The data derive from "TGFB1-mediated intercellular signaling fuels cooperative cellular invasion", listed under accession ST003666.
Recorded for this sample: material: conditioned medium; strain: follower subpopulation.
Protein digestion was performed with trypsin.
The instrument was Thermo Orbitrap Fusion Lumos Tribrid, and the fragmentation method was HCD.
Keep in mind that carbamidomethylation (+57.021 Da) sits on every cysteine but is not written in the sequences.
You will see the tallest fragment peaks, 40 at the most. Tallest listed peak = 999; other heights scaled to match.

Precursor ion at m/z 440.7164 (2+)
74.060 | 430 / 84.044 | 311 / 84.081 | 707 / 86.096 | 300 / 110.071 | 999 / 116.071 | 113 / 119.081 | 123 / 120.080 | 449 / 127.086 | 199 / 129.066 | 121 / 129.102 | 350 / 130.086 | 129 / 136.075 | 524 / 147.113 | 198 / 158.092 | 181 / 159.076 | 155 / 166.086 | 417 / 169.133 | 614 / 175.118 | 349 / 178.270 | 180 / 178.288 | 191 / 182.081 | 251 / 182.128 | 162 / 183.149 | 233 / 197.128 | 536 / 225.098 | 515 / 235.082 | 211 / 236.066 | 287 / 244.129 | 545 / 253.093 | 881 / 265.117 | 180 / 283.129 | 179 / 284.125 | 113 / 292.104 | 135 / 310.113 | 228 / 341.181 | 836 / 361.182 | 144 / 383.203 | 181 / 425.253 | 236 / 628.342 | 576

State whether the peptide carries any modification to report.
Negative.

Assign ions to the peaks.
175.118: y1, 628.342: y6, 383.203: y7++, 253.093: b2, 310.113: b3, 158.092: y1-NH3, 425.253: y4-NH3, 235.082: b2-H2O, 292.104: b3-H2O, 225.098: a2, 284.125: internal-GEP, 84.044: Imm-E-H2O, 86.096: Imm-L/I, 110.071: Imm-H

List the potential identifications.
DHGEPIGR
Certainty: 95%

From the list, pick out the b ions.
b2 and b3.

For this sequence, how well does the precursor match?
Using the theoretical m/z of 440.7172, one obtains an error of -1.9 ppm.

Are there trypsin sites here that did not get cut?
The peptide contains none.

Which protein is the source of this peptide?
Heat shock protein HSP 90-beta (HSP90AB1, P08238), residues 170 to 177 (not unique: other genes encoding it, 1).